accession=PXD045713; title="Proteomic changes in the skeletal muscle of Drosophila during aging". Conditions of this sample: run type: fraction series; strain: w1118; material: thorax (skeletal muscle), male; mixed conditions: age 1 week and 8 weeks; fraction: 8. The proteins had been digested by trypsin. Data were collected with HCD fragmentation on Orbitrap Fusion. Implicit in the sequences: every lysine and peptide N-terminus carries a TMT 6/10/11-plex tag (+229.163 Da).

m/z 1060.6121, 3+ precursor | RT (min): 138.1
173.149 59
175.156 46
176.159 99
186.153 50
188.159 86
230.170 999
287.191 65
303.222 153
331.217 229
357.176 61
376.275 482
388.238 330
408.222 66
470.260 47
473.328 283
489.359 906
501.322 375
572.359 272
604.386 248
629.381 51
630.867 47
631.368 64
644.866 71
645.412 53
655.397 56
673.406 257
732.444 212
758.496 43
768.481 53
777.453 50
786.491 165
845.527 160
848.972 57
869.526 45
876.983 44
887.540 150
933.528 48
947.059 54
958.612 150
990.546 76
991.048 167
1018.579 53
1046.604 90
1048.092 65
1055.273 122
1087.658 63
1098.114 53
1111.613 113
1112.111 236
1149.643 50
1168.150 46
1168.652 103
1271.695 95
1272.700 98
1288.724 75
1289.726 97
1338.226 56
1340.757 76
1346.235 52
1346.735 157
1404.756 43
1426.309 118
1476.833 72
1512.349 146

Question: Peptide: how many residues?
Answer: Residue count: 25.

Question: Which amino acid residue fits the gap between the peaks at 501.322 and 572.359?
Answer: gap=71.037; residue=alanine (A); residue mass=71.037

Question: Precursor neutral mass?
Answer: Subtract 1.00728 from the m/z and multiply the result by 3: 3178.814 Da.

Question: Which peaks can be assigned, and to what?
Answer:
376.275	y1 +K
489.359	y2 +L
604.386	y3 +D
732.444	y4 +Q
845.527	y5 +L
958.612	y6 +L
1087.658	y7 +E
331.217	b1 +T
388.238	b2 +G
501.322	b3 +I
572.359	b4 +A
673.406	b5 +T
786.491	b6 +L
887.540	b7 +T
1018.579	b8 +M
1288.724	b10 +NR
644.866	b10^2+
876.983	b15^2+
933.528	b16^2+ +L
990.546	b17^2+ +N
1111.613	b19^2+ +LE
1168.150	b20^2+ +L
1346.235	b23^2+ +LQD
655.397	b5-H2O
768.481	b6-H2O
869.526	b7-H2O
1271.695	b10-NH3
303.222	a1
473.328	a3
645.412	a5
758.496	a6
357.176	int. NLE
408.222	int. PPVN
470.260	int. LNLE
230.170	intact tag
991.048	b17^2+ isotope
1112.111	b19^2+ isotope
1168.652	b20^2+ isotope
1272.700	b10-NH3 isotope
1289.726	b10 isotope
1346.735	b23^2+ isotope

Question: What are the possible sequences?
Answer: TGIATLTMNRPPVNGLNLELLQDLK
ID confidence: confident, 99%

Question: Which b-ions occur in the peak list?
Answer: b1, b2, b3, b4, b5, b6, b7, b8, b10, b15, b16, b17, b19, b20 and b23.

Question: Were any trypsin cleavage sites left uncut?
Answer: The peptide contains none.